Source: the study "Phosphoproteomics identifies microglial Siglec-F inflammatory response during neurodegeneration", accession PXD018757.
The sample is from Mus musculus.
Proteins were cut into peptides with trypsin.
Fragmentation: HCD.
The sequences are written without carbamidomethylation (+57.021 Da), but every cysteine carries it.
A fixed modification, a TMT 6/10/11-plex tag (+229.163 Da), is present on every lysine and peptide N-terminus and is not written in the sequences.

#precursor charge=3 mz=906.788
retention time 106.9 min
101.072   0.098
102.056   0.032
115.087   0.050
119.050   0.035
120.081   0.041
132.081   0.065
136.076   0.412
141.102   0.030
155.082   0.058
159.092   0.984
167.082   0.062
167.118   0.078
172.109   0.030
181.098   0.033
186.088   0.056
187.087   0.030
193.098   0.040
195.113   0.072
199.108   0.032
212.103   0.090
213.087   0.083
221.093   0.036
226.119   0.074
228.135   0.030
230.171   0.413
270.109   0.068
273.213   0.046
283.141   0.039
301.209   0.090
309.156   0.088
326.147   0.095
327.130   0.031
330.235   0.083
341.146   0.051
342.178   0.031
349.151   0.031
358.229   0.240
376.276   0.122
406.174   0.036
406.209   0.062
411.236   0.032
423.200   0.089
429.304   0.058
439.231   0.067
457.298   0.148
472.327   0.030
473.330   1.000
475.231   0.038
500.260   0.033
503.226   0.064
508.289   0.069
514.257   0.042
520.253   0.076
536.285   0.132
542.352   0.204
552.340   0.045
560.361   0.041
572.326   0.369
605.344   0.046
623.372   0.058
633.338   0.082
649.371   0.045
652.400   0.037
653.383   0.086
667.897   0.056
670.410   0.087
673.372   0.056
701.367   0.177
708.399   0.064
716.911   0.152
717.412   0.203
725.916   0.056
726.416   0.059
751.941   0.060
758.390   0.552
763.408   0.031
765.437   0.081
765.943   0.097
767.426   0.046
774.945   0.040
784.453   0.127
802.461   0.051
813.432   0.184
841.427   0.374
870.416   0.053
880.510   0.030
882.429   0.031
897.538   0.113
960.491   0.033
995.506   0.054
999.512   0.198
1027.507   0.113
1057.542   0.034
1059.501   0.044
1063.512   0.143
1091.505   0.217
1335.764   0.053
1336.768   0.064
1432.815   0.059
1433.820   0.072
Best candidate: QVDEGM(+15.99)WPPPNNLLNQS(+79.97)PK
Estimated confidence: 99%
Lower-ranked matches: none
Mods: oxidation on M6 and phosphorylation on S17 | Share of listed intensity explained: 70% | Bond coverage: 10 of 18 | Organism: Mus musculus | Measured neutral mass: 2717.342 Da | Order not shown by the fragments: M6-W7, P8-L13, N15-S17
Annotation: y2+ at 473.330, imm W at 159.092, b5+ at 758.390, intact tag at 230.171, b6-CH4SO+ at 841.427, b3+ at 572.326, b1+ at 358.229, b7+ at 1091.505, y3-H3PO4+ at 542.352, y11-H3PO4++ iso1 at 717.412, b4+ at 701.367, y11-H3PO4++ at 716.911, b2+ at 457.298, a7+ at 1063.512, int. PPNNL at 536.285, y5-H3PO4+ at 784.453, y1+ at 376.276, y6-H3PO4+ at 897.538, b7-CH4SO+ at 1027.507, imm Q at 101.072, y12-H3PO4++ iso1 at 765.943, int. PNN at 326.147, int. PN at 212.103, int. PPNN at 423.200, int. PPN at 309.156, y4-H3PO4+ at 670.410, a1+ at 330.235, int. PPPNNL at 633.338, y12-H3PO4++ at 765.437, int. PP-CO at 167.118, int. PPPNN at 520.253, y11-H3PO4+ iso1 at 1433.820, int. PP at 195.113, int. PNNL at 439.231, y10-H3PO4+ iso1 at 1336.768, int. PPPN at 406.209, y11-H3PO4+ at 1432.815, a2+ at 429.304, a4+ at 673.372, y6+ at 995.506, y10-H3PO4+ at 1335.764, int. PPNNLL at 649.371, imm E at 102.056, y5+ at 882.429, int. NNL at 342.178, int. NL at 228.135